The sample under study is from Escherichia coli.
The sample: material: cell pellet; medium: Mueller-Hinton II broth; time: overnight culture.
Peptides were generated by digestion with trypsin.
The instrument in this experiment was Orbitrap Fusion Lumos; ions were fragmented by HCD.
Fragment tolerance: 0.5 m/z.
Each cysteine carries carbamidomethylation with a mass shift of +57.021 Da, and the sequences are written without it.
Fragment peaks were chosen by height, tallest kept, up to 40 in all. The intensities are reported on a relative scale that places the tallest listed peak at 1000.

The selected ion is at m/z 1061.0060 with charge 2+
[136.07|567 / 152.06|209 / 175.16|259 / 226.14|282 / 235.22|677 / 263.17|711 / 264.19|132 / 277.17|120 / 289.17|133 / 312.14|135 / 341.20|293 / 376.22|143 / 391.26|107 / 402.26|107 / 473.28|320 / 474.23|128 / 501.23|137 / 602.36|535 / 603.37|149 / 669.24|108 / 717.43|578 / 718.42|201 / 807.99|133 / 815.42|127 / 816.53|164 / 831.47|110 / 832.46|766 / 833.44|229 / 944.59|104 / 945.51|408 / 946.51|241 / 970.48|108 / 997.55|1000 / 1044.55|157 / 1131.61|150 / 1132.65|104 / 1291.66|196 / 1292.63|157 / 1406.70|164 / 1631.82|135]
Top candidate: VYLNPQDCSVIN[+0.9840]DEALNR
Confidence: 95%
Modifications: deamidation on N12
Formula: C89H141N25O33S
Error: +6.1 ppm
Explained intensity: 72%
Backbone bonds with an ion: 15 of 17
Source protein: Putative glucose-6-phosphate 1-epimerase (yeaD, P39173)
Taxon: Escherichia coli
Neutral mass: 2119.997 Da
Stretches of unproven order: V1-Y2, P5-Q6
Marked peaks: {"175.16": "y1", "289.17": "y2", "402.26": "y3", "473.28": "y4", "602.36": "y5", "717.43": "y6", "832.46": "y7", "945.51": "y8", "1044.55": "y9", "1131.61": "y10", "1291.66": "y11", "1406.70": "y12", "1631.82": "y14", "816.53": "y14++", "263.17": "b2", "376.22": "b3", "815.42": "y7-NH3", "235.22": "a2", "136.07": "imm(Y)", "474.23": "y4 isotope", "603.37": "y5 isotope", "718.42": "y6 isotope", "833.44": "y7 isotope", "946.51": "y8 isotope", "1132.65": "y10 isotope", "1292.63": "y11 isotope"}